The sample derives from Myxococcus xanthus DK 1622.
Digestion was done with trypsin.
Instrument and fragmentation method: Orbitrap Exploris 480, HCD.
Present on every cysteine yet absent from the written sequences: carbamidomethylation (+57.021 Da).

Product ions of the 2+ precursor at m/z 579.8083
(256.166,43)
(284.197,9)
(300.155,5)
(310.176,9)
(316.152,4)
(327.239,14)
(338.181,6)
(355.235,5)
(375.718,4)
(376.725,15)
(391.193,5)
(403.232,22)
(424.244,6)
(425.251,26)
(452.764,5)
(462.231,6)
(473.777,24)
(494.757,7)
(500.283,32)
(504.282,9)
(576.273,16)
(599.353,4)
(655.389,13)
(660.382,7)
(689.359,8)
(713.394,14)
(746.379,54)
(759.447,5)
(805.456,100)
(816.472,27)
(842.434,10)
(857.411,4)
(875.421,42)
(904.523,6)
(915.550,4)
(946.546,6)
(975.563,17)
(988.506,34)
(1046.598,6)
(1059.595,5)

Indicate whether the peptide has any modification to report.
Nope.

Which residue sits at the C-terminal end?
R = arginine.

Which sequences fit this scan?
AVLEGLNASER (confident)

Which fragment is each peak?
- y3, 391.193
- y4, 462.231
- y5, 576.273
- y6, 689.359
- y7, 746.379
- y8, 875.421
- y9, 988.506
- y9(2+), 494.757
- b3, 284.197
- y8-18, 857.411
- int(LEG), 300.155
Further peaks fit a co-eluting peptide: IAAVPEIYKR/2 at m/z 580.35, with b3 256.166, b4 355.235, y6 805.456, y7 904.523, y8 975.563, y9 1046.598